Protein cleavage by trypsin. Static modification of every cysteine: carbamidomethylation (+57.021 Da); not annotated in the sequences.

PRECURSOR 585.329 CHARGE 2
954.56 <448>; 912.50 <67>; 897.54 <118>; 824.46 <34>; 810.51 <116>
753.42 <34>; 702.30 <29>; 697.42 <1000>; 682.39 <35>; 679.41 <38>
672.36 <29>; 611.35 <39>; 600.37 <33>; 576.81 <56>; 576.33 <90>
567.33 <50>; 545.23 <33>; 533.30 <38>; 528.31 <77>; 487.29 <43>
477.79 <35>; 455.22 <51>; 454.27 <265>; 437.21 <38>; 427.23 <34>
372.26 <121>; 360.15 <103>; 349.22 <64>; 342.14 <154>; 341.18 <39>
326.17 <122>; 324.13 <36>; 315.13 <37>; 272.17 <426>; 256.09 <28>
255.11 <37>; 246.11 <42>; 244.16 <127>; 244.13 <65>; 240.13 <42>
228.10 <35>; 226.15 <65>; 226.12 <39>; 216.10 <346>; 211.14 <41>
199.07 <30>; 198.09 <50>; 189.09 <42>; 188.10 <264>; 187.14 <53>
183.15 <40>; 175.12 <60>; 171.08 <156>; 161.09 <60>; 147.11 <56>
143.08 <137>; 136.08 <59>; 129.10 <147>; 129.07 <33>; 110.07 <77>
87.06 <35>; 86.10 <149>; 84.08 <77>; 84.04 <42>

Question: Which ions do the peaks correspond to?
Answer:
84.08	imm. K-NH3
86.10	imm. L/I
87.06	a1
129.10	y1-H2O
147.11	y1
183.15	internal LP-CO
188.10	a2
198.09	b2-H2O
199.07	b2-NH3
211.14	internal LP
216.10	b2
226.15	y2-H2O
228.10	internal TGS-H2O
244.16	y2
246.11	internal TGS
255.11	b3-H2O
256.09	b3-NH3
326.17	internal PLD
341.18	internal DKP
342.14	b4-H2O
349.22	y6²⁺
360.15	b4
372.26	y3
454.27	internal PLDK
455.22	b5-H2O
477.79	y9²⁺
487.29	y4
528.31	y10²⁺
576.33	precursor-H2O²⁺
576.81	precursor-NH3²⁺
600.37	y5
679.41	y6-H2O
697.42	y6
810.51	y7
897.54	y8
954.56	y9

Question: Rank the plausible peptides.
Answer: NTGSLPLDKPK (confident, 99%)

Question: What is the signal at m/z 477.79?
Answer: m/z 477.79 = y9²⁺; the last 9 residues (GSLPLDKPK), charge 2+.